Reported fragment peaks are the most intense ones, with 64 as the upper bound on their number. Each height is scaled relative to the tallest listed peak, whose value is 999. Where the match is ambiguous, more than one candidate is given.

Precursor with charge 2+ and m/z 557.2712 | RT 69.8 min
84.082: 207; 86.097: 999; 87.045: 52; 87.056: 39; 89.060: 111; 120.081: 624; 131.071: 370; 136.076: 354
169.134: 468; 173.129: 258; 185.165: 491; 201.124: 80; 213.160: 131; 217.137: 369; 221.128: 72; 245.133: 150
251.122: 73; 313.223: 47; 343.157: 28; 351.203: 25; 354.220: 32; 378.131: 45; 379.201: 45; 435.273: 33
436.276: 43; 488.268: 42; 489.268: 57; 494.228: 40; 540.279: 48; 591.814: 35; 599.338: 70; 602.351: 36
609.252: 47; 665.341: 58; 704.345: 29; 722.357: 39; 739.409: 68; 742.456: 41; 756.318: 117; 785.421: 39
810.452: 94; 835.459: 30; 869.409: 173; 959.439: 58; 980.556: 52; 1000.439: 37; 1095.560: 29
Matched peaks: 86.097 imm L/I; 120.081 imm F; 217.137 a2; 84.082 imm K-NH3; 869.409 y7; 245.133 b2; 756.318 y6; 609.252 y5; 379.201 y3; 378.131 internal FDD; 494.228 y4; 1000.439 y8
Top hit: LMLFDDMTK 0.99
Formula: C49H80N10O15S2
Explained intensity: 45%
Residues whose order the peaks leave open: M7-K9

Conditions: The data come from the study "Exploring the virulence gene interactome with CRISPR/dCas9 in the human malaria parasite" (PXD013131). The material is from Plasmodium falciparum 3D7. Digestion: trypsin. Setup: Q Exactive HF-X, HCD.